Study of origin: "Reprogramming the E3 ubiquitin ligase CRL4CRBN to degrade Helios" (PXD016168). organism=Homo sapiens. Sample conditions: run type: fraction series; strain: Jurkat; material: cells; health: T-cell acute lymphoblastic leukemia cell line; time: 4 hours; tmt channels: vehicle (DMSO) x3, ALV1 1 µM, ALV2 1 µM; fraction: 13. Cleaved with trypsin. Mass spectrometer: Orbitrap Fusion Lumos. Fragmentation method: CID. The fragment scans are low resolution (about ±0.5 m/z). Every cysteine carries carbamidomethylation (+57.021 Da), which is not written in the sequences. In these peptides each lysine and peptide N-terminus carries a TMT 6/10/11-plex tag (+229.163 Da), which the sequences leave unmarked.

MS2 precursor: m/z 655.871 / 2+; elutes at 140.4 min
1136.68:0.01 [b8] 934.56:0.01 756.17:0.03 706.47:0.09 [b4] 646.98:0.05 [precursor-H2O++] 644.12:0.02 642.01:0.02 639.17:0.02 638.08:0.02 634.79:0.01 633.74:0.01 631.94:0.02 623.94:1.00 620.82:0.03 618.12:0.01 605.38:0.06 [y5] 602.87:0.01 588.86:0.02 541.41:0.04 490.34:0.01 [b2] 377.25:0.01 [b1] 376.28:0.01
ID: FLTDGM(+15.99)LLR
Chance of being right: 90%
Modifications: oxidation on M6 | Chemical formula: C56[13C]4H100N13[15N]O16S | Monoisotopic mass: 1309.7267 Da | Backbone bonds with an ion: 4 of 8 | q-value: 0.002 | From protein: ATP-dependent RNA helicase DHX33 (DHX33, Q9H6R0) | Residues: 169-177 | Protein's organism: Homo sapiens | Neutral mass: 1309.727 Da | Order taken from the database: T3-D4, G5-L8